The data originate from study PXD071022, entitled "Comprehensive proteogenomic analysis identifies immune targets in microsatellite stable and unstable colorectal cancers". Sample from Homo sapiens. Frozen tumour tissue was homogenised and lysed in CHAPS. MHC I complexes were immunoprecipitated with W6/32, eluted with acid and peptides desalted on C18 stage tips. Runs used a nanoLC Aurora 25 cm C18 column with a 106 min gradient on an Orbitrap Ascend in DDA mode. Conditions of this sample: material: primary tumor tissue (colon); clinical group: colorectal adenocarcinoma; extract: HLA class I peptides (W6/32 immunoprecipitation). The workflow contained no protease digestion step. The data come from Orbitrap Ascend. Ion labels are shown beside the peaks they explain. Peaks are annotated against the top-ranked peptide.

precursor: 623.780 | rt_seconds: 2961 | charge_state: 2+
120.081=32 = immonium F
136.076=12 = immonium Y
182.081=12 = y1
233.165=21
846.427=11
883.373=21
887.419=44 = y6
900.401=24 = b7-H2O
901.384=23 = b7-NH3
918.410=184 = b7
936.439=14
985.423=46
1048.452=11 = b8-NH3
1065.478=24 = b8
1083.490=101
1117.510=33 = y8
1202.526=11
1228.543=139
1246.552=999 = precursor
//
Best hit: ETERRMDFY - 99%
Modifications: none; Formula: C53H79N15O18S; Backbone bonds with an ion: 4 of 8; Protein: Maturin (MTURN, Q8N3F0); Protein positions: 26-34; Taxon: Homo sapiens; Measured neutral mass: 1245.545 Da; Order not fixed by the main ion series: T2-E3, R4-D7